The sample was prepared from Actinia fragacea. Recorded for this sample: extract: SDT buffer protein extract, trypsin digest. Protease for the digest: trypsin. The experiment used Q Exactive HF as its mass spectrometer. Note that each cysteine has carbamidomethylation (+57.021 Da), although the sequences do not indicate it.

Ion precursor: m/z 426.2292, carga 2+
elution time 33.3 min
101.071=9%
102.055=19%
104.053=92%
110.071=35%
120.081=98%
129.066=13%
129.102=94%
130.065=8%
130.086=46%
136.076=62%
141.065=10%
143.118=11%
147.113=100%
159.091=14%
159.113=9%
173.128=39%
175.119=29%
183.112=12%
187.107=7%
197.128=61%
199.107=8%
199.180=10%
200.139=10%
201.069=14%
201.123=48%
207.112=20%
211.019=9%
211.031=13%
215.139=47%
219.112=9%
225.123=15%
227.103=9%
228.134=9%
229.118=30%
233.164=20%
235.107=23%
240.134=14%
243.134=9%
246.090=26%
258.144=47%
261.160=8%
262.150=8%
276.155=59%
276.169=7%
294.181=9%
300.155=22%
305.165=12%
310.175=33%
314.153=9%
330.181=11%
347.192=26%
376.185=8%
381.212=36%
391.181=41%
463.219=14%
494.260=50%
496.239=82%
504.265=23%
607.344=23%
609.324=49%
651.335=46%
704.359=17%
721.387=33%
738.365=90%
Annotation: 147.113 -> y1 +K, 276.155 -> y2 +E, 391.181 -> y3 +D, 504.265 -> y4 +I, 651.335 -> y5 +F, 738.365 -> y6 +S, 201.123 -> b2 +IS, 129.102 -> y1-H2O, 130.086 -> y1-NH3, 258.144 -> y2-H2O, 183.112 -> b2-H2O, 330.181 -> b3-H2O, 173.128 -> a2, 376.185 -> internal-FID, 463.219 -> internal-SFID, 102.055 -> imm(E), 120.081 -> imm(F)
Suggested sequence: ISFIDEK (99%)
Modified residues: none | Share of listed intensity explained: 42% | Cleavages seen: 6 of 6 | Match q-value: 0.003 | Neutral mass: 850.444 Da